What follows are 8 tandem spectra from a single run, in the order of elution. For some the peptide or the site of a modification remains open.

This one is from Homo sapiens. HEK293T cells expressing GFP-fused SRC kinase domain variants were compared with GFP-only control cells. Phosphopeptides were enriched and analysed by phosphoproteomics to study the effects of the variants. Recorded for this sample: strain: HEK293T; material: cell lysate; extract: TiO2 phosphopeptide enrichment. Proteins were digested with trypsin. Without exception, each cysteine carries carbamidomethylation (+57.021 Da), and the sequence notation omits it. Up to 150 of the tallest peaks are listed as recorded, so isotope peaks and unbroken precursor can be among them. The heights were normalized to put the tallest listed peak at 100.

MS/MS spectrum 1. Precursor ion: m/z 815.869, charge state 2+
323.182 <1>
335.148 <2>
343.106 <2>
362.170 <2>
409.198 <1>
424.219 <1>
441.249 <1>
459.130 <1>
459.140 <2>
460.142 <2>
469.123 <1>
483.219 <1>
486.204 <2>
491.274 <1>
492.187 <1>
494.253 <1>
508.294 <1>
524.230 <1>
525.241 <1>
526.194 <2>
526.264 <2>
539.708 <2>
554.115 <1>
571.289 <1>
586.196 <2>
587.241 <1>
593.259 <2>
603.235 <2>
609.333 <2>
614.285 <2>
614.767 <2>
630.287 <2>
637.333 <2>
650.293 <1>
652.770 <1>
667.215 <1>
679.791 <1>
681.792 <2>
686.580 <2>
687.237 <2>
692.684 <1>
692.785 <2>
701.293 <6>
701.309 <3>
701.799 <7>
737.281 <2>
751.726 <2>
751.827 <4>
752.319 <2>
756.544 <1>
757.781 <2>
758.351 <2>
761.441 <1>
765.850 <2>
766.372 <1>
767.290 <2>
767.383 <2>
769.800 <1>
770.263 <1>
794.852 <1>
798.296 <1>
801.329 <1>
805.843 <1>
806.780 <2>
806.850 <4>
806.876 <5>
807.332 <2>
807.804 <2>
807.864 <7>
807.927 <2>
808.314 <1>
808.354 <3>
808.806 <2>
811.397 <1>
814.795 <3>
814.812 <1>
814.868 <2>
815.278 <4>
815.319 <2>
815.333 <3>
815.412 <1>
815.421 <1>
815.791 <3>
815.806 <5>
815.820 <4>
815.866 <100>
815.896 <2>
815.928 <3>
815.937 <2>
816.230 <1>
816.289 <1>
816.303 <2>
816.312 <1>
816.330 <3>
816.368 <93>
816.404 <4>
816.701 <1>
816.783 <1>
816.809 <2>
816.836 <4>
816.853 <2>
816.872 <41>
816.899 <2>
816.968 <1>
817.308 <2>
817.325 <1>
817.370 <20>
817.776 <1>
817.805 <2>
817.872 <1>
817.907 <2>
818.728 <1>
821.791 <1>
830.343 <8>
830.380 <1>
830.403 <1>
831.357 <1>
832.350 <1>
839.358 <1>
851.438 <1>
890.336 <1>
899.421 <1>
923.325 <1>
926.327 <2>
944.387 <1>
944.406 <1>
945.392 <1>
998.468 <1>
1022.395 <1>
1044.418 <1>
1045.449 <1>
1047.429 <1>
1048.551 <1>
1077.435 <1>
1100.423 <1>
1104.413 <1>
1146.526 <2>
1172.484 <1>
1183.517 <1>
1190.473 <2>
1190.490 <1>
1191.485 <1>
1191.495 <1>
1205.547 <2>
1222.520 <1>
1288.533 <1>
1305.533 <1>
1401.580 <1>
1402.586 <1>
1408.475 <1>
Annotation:
| m/z | ion |
|---|---|
| 424.22 | b4-17 |
| 441.25 | b4 |
| 587.24 | y9-17^2 |
| 609.33 | b6 |
| 652.77 | y10^2 |
| 692.79 | y11-17^2 |
| 701.29 | y11^2 |
| 701.80 | y11^2 13C |
| 751.83 | y12^2 |
| 806.85 | prec-18^2 |
| 815.87 | prec^2 |
| 851.44 | b8 |
| 890.34 | y6-18 |
| 1022.40 | y7 |
| 1077.44 | b9-17 |
| 1172.48 | y9-18 |
| 1190.49 | y9 |
| 1191.49 | y9 13C |
| 1191.50 | y9 13C |
| 1222.52 | b10 |
| 1401.58 | y11 |
| 1402.59 | y11 13C |
Shortlist:
* KTPNPANQY[+79.9663]QFDK: secure, 99%
Mods: phosphorylation on Y9
Order not shown by the fragments: P5-A6, N7-Q8, Y9-Q10, F11-K13

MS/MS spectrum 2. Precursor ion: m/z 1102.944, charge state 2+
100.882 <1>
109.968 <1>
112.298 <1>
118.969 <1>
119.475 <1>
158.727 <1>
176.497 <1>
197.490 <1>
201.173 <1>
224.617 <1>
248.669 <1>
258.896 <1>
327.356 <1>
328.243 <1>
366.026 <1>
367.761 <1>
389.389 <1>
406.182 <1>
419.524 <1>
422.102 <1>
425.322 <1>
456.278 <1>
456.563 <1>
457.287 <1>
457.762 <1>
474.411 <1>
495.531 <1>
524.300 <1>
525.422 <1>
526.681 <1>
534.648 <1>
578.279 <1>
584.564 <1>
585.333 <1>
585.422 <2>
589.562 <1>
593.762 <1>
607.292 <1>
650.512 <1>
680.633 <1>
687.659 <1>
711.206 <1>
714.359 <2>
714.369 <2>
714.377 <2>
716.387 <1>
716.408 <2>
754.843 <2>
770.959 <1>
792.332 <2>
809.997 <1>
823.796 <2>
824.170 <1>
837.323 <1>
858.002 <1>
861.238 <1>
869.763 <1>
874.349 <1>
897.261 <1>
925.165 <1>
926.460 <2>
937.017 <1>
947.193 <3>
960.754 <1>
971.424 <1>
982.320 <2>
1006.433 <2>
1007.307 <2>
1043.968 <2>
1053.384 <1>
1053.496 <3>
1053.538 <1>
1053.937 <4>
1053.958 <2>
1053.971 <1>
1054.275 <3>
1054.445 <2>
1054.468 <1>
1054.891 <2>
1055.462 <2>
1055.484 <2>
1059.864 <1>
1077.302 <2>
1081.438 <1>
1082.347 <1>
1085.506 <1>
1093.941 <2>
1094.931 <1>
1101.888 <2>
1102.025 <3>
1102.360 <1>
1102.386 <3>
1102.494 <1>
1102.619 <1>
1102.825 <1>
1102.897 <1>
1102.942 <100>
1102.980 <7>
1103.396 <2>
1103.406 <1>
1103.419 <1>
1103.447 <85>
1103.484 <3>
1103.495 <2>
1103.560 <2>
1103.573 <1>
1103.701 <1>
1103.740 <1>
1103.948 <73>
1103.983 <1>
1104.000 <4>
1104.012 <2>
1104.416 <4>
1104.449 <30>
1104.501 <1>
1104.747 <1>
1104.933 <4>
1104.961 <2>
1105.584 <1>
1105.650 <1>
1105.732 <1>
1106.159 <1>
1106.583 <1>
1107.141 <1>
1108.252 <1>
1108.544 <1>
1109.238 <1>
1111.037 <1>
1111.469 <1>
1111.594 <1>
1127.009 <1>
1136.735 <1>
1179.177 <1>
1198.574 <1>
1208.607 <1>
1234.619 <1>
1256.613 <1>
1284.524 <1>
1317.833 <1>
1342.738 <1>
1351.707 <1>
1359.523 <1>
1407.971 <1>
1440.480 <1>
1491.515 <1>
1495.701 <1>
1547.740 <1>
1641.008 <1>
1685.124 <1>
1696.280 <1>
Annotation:
| m/z | ion |
|---|---|
| 456.28 | b4 |
| 585.33 | b5 |
| 714.37 | b6 |
| 926.46 | b8 |
| 1007.31 | y7 |
| 1053.96 | prec-98^2 |
| 1093.94 | prec-18^2 |
| 1102.94 | prec^2 |
| 1198.57 | b11 |
| 1491.52 | y12 |
Shortlist:
* KLDVEEPDSANSSFY[+79.9663]S[+79.9663]TR: outside chance, 35%
* KLDVEEPDSANSS[+79.9663]FY[+79.9663]STR: outside chance, 15%
* KLDVEEPDSANSSFY[+79.9663]ST[+79.9663]R: outside chance, 5%
* KLDVEEPDSANS[+79.9663]SFY[+79.9663]STR: outside chance, 5%

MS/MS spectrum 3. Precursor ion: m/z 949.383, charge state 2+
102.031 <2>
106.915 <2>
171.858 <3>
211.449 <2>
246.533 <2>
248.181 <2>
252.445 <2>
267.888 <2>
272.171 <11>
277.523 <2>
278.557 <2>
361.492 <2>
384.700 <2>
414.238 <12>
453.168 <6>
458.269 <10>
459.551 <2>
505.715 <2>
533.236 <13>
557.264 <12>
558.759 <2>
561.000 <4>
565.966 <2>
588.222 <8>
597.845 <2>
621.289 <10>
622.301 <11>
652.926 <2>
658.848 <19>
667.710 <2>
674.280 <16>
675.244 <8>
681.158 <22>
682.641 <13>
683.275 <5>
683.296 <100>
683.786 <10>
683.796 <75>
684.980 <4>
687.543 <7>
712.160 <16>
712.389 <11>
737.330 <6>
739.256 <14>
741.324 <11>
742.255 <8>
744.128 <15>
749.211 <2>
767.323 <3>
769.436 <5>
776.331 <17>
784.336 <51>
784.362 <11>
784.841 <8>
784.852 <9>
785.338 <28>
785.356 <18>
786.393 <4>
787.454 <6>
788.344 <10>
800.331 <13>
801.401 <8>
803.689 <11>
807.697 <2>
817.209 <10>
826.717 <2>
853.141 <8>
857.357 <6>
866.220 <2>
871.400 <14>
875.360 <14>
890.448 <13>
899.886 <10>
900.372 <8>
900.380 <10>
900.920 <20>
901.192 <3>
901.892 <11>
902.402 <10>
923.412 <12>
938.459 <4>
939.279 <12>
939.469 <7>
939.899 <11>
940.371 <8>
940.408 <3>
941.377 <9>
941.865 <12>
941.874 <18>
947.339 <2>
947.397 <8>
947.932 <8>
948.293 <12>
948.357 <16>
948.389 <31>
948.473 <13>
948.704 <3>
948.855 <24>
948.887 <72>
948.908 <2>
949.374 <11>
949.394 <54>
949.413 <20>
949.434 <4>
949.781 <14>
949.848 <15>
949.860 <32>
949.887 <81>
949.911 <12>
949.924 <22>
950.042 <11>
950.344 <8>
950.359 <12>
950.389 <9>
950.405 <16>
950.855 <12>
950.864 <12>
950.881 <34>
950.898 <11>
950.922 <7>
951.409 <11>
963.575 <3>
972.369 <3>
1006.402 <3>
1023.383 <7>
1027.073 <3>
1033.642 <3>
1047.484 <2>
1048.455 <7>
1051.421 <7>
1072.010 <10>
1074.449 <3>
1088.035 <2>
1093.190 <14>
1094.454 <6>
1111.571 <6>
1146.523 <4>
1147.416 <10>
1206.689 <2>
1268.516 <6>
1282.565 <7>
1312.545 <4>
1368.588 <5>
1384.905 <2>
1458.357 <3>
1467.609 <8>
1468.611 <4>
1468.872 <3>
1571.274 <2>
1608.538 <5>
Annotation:
| m/z | ion |
|---|---|
| 272.17 | y2 |
| 458.27 | y4 |
| 683.30 | y5-18 |
| 857.36 | y7-18 |
| 875.36 | y7 |
| 940.37 | prec-18^2 |
| 949.37 | prec^2 |
| 1006.40 | y8 |
| 1023.38 | b10 |
Shortlist:
* DESTDSGLSMSSY[+79.9663]SVPR: probable, 90%
Mods: phosphorylation on Y13
Order not shown by the fragments: D1-S9, S11-Y13, S14-V15, P16-R17

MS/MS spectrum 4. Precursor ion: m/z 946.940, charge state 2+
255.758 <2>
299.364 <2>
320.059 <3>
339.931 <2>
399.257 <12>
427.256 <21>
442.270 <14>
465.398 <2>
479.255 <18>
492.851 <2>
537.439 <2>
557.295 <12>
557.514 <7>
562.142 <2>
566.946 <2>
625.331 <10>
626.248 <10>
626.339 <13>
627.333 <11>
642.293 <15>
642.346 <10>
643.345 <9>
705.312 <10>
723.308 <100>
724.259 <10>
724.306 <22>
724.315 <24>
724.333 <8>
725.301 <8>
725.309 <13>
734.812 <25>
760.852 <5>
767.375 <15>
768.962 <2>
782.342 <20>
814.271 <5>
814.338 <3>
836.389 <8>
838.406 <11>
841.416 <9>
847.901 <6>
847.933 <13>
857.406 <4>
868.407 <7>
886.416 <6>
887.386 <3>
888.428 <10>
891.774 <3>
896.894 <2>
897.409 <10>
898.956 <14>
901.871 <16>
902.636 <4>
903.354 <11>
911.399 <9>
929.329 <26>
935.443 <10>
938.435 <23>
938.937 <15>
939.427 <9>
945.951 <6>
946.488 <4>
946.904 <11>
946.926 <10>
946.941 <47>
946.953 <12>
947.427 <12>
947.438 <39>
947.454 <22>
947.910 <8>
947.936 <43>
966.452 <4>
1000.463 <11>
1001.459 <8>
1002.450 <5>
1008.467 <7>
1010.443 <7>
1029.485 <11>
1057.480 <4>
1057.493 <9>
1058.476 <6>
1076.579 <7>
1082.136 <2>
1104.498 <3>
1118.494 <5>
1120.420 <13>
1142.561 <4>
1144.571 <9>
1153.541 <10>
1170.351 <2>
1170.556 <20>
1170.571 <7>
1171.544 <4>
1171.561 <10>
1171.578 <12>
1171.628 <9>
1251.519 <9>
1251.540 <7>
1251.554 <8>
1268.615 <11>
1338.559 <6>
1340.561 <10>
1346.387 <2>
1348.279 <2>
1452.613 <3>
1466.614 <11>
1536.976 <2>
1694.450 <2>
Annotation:
| m/z | ion |
|---|---|
| 427.26 | b4 |
| 442.27 | int(LLQS) |
| 626.25 | y5 |
| 642.35 | b6 |
| 723.31 | y6 |
| 724.31 | y6 13C |
| 724.32 | y6 13C |
| 836.39 | y7 |
| 868.41 | b8-18 |
| 886.42 | b8 |
| 938.44 | prec-17^2 |
| 938.94 | prec-17^2 13C |
| 946.94 | prec^2 |
| 947.44 | prec^2 13C |
| 947.94 | prec^2 13C2 |
| 1000.46 | b9 |
| 1001.46 | b9 13C |
| 1029.49 | a10 |
| 1057.48 | b10 |
| 1118.49 | y10-18 |
| 1153.54 | b11-17 |
| 1170.57 | b11 |
| 1251.52 | y11 |
| 1338.56 | y12 |
| 1466.61 | y13 |
Shortlist:
* AELLQSDENGIPSS[+79.9663]PQK: favoured, 80%
* AELLQSDENGIPS[+79.9663]SPQK: outside chance, 20%

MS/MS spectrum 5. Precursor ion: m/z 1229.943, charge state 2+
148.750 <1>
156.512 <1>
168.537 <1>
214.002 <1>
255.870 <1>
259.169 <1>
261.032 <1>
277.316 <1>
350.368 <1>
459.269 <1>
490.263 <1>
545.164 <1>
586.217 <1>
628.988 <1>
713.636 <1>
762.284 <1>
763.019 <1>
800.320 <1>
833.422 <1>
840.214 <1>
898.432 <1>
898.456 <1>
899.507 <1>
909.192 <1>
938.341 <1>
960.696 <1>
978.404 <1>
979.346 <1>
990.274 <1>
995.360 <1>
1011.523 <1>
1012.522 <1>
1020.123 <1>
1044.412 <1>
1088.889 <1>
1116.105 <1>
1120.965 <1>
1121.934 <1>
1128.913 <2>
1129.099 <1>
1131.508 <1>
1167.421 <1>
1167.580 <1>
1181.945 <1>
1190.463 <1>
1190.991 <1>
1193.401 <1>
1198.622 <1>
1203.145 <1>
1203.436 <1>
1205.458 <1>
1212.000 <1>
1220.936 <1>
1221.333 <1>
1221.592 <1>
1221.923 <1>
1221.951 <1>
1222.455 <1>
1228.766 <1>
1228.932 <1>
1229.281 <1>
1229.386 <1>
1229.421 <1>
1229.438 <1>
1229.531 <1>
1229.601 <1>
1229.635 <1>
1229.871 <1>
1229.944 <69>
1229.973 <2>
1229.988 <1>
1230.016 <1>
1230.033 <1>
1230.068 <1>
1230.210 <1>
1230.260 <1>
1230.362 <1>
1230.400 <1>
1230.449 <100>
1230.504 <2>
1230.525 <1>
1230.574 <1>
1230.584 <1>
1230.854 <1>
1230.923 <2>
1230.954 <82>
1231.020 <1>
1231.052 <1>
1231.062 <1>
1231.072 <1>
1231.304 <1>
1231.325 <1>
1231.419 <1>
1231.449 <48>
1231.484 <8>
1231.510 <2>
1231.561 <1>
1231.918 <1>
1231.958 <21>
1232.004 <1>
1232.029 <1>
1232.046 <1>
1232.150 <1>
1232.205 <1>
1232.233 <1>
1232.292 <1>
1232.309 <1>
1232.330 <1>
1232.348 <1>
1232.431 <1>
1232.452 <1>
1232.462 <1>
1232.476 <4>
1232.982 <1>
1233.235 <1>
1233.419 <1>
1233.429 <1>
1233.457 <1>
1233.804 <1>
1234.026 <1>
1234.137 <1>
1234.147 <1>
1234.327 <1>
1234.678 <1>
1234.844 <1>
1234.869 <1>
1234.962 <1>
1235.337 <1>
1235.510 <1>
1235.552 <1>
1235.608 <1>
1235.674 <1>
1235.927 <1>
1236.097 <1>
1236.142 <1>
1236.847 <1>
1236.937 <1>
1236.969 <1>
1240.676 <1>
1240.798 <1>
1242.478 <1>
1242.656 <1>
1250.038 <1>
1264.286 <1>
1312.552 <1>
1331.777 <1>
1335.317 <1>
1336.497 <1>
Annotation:
| m/z | ion |
|---|---|
| 898.43 | y8 |
| 909.19 | b5 |
| 1011.52 | y9 |
| 1012.52 | y9 13C |
| 1220.94 | prec-18^2 |
| 1229.94 | prec^2 |
Shortlist:
* FY[+79.9663]CDY[+79.9663]CDTYLTHDSPSVR: uncertain, 55%

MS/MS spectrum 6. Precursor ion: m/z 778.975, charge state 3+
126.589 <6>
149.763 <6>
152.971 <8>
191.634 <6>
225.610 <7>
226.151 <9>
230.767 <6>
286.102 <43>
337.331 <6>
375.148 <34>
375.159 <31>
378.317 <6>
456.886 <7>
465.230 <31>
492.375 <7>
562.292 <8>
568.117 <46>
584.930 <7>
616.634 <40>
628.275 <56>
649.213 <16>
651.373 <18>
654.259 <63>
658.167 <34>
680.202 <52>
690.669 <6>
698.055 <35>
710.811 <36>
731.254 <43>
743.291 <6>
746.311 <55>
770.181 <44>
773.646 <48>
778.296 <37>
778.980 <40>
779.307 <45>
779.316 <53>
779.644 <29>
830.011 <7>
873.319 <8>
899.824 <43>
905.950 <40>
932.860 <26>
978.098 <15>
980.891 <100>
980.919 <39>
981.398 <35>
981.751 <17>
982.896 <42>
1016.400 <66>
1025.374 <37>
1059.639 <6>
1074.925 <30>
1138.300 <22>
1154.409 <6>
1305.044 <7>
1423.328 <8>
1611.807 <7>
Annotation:
| m/z | ion |
|---|---|
| 286.10 | b3-18 |
| 375.15 | b4 |
| 465.23 | y5 |
| 746.31 | prec-98^3 |
| 980.89 | y17^2 |
| 981.40 | y17^2 13C |
| 1016.40 | y18^2 |
Shortlist:
* TSDAPY[+79.9663]DSADDWSEHISSSGK: uncertain, 60%

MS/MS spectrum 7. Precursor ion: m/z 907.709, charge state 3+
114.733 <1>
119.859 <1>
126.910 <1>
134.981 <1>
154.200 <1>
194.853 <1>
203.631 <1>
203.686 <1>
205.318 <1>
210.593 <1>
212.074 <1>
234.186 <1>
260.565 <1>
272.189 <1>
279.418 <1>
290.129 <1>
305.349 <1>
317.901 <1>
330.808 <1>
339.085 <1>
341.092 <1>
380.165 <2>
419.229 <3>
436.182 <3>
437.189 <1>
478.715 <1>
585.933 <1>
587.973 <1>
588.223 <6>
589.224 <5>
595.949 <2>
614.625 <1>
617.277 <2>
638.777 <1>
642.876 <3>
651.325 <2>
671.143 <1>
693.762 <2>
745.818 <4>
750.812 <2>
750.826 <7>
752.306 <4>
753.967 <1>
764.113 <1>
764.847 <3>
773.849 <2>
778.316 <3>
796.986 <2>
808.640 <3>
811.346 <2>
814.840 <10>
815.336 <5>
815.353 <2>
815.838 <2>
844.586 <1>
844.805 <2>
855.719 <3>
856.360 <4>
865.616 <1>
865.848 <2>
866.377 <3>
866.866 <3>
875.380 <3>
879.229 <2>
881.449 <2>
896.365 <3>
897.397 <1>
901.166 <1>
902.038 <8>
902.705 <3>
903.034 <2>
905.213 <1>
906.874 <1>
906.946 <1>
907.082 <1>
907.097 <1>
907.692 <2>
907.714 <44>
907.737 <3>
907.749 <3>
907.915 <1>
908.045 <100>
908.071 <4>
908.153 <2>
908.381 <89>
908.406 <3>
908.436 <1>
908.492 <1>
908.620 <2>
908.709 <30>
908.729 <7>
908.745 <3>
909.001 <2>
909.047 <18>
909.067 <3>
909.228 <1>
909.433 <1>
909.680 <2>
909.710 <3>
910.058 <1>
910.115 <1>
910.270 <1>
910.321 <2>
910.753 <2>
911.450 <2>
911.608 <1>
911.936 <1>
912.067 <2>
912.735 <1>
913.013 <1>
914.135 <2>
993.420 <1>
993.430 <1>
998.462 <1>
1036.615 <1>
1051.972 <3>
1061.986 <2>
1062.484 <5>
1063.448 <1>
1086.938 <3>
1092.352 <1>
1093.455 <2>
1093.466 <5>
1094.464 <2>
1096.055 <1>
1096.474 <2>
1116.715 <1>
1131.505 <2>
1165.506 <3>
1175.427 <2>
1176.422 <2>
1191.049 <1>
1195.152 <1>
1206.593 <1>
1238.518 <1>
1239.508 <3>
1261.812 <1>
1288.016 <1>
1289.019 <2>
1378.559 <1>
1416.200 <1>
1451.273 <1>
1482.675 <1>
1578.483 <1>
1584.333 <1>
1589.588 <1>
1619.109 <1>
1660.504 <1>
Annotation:
| m/z | ion |
|---|---|
| 436.18 | y3 |
| 437.19 | y3 13C |
| 588.22 | b9^2 |
| 693.76 | b11^2 |
| 764.85 | y12-18^2 |
| 773.85 | y12^2 |
| 814.84 | b13^2 |
| 815.34 | b13^2 13C |
| 815.84 | b13^2 13C2 |
| 856.36 | b14-18^2 |
| 902.04 | prec-17^3 |
| 907.71 | prec^3 |
| 1061.99 | y17^2 |
| 1086.94 | b17^2 |
| 1093.47 | y8 |
| 1094.46 | y8 13C |
| 1165.51 | y19-17^2 |
| 1175.43 | b9 |
| 1176.42 | b9 13C |
| 1288.02 | b20^2 |
Shortlist:
* MY[+79.9663]SHPLHNDPNLETVY[+79.9663]TLCEK: probable, 90%
Mods: phosphorylation on Y2 and phosphorylation on Y16
Order not shown by the fragments: M1-H4, P5-D9, P10-N11, L12-E13, T14-T17, C19-E20

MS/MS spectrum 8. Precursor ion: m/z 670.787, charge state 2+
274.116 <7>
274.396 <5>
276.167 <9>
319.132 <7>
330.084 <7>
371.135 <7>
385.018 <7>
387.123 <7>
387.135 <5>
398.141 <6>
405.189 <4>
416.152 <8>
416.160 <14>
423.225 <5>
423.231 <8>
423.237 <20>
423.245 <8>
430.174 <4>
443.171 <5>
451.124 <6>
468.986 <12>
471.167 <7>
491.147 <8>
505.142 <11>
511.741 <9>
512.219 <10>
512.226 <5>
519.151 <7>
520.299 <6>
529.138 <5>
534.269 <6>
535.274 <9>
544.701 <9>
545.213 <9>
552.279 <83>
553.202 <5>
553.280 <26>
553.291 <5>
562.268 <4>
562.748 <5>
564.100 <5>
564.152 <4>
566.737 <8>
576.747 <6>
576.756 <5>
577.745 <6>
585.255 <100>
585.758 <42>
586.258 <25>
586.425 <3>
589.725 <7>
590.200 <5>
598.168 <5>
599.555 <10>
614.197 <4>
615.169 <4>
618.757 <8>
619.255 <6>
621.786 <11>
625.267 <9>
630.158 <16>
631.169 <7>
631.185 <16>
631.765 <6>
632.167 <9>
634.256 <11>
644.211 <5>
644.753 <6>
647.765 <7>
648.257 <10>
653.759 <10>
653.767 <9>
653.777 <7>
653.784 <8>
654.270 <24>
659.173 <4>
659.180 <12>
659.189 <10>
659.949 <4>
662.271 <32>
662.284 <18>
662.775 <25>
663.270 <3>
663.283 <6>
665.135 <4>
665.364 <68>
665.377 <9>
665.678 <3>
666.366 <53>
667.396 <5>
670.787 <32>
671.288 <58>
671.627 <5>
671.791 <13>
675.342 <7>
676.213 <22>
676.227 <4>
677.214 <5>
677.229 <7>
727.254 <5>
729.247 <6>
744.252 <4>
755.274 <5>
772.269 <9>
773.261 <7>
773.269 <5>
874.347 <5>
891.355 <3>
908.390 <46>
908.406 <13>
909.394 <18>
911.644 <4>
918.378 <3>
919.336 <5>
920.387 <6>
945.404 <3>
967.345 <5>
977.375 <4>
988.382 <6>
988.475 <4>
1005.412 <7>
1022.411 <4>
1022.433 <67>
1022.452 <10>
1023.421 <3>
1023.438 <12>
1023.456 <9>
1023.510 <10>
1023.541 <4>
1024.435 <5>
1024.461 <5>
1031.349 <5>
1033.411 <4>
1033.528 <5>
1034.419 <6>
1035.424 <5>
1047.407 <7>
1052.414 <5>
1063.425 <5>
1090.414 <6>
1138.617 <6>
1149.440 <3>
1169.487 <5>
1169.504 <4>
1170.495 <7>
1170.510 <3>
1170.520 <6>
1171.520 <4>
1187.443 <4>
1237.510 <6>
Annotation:
| m/z | ion |
|---|---|
| 276.17 | y2 |
| 416.16 | b4-17 |
| 423.24 | y3 |
| 471.17 | int(NY[+79.9663]I) |
| 534.27 | y4-18 |
| 552.28 | y4 |
| 553.28 | y4 13C |
| 576.75 | y8-17^2 |
| 585.26 | y8^2 |
| 585.76 | y8^2 13C |
| 586.26 | y8^2 13C2 |
| 659.19 | b5-17 |
| 662.27 | prec-17^2 |
| 662.78 | prec-17^2 13C |
| 663.28 | prec-17^2 13C2 |
| 665.36 | y5 |
| 666.37 | y5 13C |
| 670.79 | prec^2 |
| 676.21 | b5 |
| 677.21 | b5 13C |
| 772.27 | b6-17 |
| 773.27 | b6-17 13C |
| 891.36 | y6-17 |
| 908.39 | y6 |
| 909.39 | y6 13C |
| 1005.41 | y7-17 |
| 1022.43 | y7 |
| 1023.44 | y7 13C |
| 1047.41 | b8-18 |
| 1149.44 | b9-17 |
| 1169.50 | y8 |
| 1170.51 | y8 13C |
| 1171.52 | y8 13C2 |
Shortlist:
* GNFNY[+79.9663]IEFTR: secure, 99%
Mods: phosphorylation on Y5
Order not shown by the fragments: G1-N2, T9-R10